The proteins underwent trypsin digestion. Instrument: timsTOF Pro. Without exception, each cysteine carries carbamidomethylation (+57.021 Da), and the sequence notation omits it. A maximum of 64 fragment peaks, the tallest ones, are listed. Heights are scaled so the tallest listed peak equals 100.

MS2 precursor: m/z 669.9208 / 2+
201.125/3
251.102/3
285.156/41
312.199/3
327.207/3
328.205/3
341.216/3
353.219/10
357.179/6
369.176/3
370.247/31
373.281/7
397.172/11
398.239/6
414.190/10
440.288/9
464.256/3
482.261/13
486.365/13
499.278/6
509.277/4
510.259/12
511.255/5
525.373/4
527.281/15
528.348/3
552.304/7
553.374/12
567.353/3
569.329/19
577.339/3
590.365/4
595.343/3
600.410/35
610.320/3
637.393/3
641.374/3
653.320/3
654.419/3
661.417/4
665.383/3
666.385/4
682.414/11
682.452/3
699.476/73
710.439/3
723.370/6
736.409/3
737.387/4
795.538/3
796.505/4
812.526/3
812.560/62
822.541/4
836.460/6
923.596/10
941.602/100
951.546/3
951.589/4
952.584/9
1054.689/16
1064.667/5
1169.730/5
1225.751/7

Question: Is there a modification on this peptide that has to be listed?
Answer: Negative.

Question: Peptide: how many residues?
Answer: 12 amino acid residues.

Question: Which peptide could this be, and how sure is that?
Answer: LGNIEIVNLLLK
Assignment confidence: 99%

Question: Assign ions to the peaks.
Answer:
373.28	y3
486.37	y4
600.41	y5
699.48	y6
812.56	y7
941.60	y8
1054.69	y9
1225.75	y11
285.16	b3
398.24	b4
527.28	b5
682.45	y6-NH3
795.54	y7-NH3
923.60	y8-H2O
510.26	b5-NH3
370.25	a4
341.22	int(NLL)
357.18	int(NIE)
440.29	int(IVNL)

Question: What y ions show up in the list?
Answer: y3, y4, y5, y6, y7, y8, y9 and y11.

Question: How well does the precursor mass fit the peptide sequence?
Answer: Compared with the calculated m/z (669.9214), the error amounts to -0.9 ppm.